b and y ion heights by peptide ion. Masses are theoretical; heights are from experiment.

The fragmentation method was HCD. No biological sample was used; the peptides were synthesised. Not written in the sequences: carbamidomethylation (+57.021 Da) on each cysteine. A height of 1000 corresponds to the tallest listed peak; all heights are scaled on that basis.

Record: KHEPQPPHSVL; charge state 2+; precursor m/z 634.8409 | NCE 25
132.102:67 "y(1)"
266.161:262 "b(2)"
395.204:354 "b(3)"
476.243:231 "b(8)^2"
519.759:359 "b(9)^2"
569.294:609 "b(10)^2"
570.793:1000 "y(10)^2"
620.315:267 "b(5)"
649.367:473 "y(6)"
874.478:355 "y(8)"
1003.521:234 "y(9)"

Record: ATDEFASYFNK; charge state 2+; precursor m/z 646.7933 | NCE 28
147.113:269 "y(1)"
173.092:531 "b(2)"
261.156:298 "y(2)"
288.119:223 "b(3)"
408.224:227 "y(3)"
417.162:289 "b(4)"
564.230:153 "b(5)"
571.287:268 "y(4)"
611.275:134 "y(10)^2"
658.320:725 "y(5)"
729.357:1000 "y(6)"
876.425:800 "y(7)"
1005.468:275 "y(8)"
1120.495:588 "y(9)"

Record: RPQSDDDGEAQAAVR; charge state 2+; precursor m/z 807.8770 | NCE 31
175.119:361 "y(1)"
254.161:168 "b(2)"
345.224:24 "y(3)"
416.262:38 "y(4)"
500.702:72 "b(9)^2"
536.221:76 "b(10)^2"
544.320:26 "y(5)"
584.279:360 "b(5)"
600.250:138 "b(11)^2"
615.357:236 "y(6)"
635.768:164 "b(12)^2"
671.287:72 "b(13)^2"
699.306:429 "b(6)"
729.826:112 "y(14)^2"
801.421:1000 "y(8)"
814.333:750 "b(7)"
916.448:452 "y(9)"
1000.397:241 "b(9)"
1031.475:333 "y(10)"
1071.434:107 "b(10)"
1146.502:27 "y(11)"
1199.492:83 "b(11)"
1233.534:85 "y(12)"
1270.529:74 "b(12)"
1341.567:111 "b(13)"
1361.593:82 "y(13)"
1440.635:153 "b(14)"
1458.646:254 "y(14)"

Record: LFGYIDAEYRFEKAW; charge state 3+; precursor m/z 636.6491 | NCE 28
205.097:402 "y(1)"
261.160:232 "b(2)"
276.134:92 "y(2)"
318.181:107 "b(3)"
404.229:49 "y(3)"
481.245:19 "b(4)"
500.256:28 "y(7)^2"
533.272:12 "y(4)"
564.777:18 "y(8)^2"
600.296:88 "y(9)^2"
657.809:165 "y(10)^2"
714.351:287 "y(11)^2"
795.883:145 "y(12)^2"
816.906:25 "b(13)^2"
824.394:1000 "y(13)^2"
852.425:14 "b(14)^2"
897.928:292 "y(14)^2"
999.505:34 "y(7)"
1128.547:21 "y(8)"
1199.584:24 "y(9)"
1314.611:53 "y(10)"

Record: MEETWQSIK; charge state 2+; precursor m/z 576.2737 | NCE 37
147.113:753 "y(1)"
260.197:297 "y(2)"
261.090:1000 "b(2)"
347.229:715 "y(3)"
390.133:75 "b(3)"
475.287:362 "y(4)"
661.367:518 "y(5)"
762.414:636 "y(6)"
891.457:742 "y(7)"
1020.500:458 "y(8)"

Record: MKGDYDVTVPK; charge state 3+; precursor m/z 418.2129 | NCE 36
147.113:161 "y(1)"
216.599:7 "b(4)^2"
244.166:1000 "y(2)"
260.143:38 "b(2)"
317.164:21 "b(3)"
343.234:68 "y(3)"
432.191:76 "b(4)"
444.282:102 "y(4)"
543.350:31 "y(5)"
595.254:28 "b(5)"
710.281:94 "b(6)"

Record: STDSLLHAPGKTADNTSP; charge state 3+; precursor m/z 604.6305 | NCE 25
116.071:664 "y(1)"
189.087:145 "b(2)"
203.103:175 "y(2)"
391.146:28 "b(4)"
504.230:30 "b(5)"
598.289:94 "y(12)^2"
604.817:1000 "b(12)^2"
697.849:83 "b(14)^2"
754.373:86 "b(7)"
754.871:123 "b(15)^2"
805.394:116 "b(16)^2"
812.402:73 "y(16)^2"
825.410:173 "b(8)"
848.910:292 "b(17)^2"
979.484:42 "b(10)"

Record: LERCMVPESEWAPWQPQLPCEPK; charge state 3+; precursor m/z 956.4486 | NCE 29
147.113:43 "y(1)"
244.166:142 "y(2)"
484.747:94 "y(8)^2"
630.292:597 "y(5)"
690.342:269 "y(11)^2"
709.316:54 "b(11)^2"
725.861:78 "y(12)^2"
743.376:122 "y(6)"
744.834:111 "b(12)^2"
789.375:405 "b(6)"
871.434:45 "y(7)"
886.427:41 "b(7)"
968.487:1000 "y(8)"
1096.546:102 "y(9)"
1231.545:298 "b(10)"
1379.678:466 "y(11)"
1417.624:82 "b(11)"
1450.715:53 "y(12)"
1488.661:492 "b(12)"

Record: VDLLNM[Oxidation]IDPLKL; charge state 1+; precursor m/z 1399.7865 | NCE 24
470.334:390 "y(4)"
555.314:49 "b(5)"
585.361:133 "y(5)"
698.445:43 "y(6)"
702.349:120 "b(6)"
815.433:107 "b(7)"
845.480:46 "y(7)"
930.460:1000 "b(8)"
959.523:85 "y(8)"
1140.597:252 "b(10)"
1185.691:658 "y(10)"
1268.692:354 "b(11)"

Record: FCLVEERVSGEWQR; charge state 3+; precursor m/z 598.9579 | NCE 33
175.119:91 "y(1)"
245.132:25 "y(3)^2"
308.106:192 "b(2)"
421.190:40 "b(3)"
489.257:57 "y(3)"
509.265:53 "y(8)^2"
573.786:169 "y(9)^2"
638.307:172 "y(10)^2"
687.842:472 "y(11)^2"
744.384:1000 "y(12)^2"
762.353:46 "y(6)"
824.399:343 "y(13)^2"
861.421:26 "y(7)"

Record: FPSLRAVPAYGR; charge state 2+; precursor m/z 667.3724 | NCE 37
175.119:615 "y(1)"
232.140:176 "y(2)"
245.128:199 "b(2)"
332.160:253 "b(3)"
445.245:60 "b(4)"
445.254:60 "y(8)^2"
501.796:127 "y(9)^2"
545.312:99 "y(10)^2"
563.294:1000 "y(5)"
593.838:259 "y(11)^2"
601.346:162 "b(5)"
662.362:250 "y(6)"
672.383:41 "b(6)"
733.399:704 "y(7)"
771.451:300 "b(7)"
939.541:367 "b(9)"
1102.604:141 "b(10)"
1159.626:143 "b(11)"

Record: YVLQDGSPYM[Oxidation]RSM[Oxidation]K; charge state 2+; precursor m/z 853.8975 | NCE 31
147.113:39 "y(1)"
263.139:1000 "b(2)"
294.148:34 "y(2)"
376.223:206 "b(3)"
472.720:27 "y(7)^2"
504.282:34 "b(4)"
537.281:94 "y(4)"
619.309:156 "b(5)"
666.290:151 "y(11)^2"
684.317:45 "y(5)"
722.832:429 "y(12)^2"
763.362:99 "b(7)"
772.366:90 "y(13)^2"
944.433:542 "y(7)"
1031.465:92 "y(8)"
1088.486:349 "y(9)"
1203.513:333 "y(10)"
1331.572:138 "y(11)"
1444.656:100 "y(12)"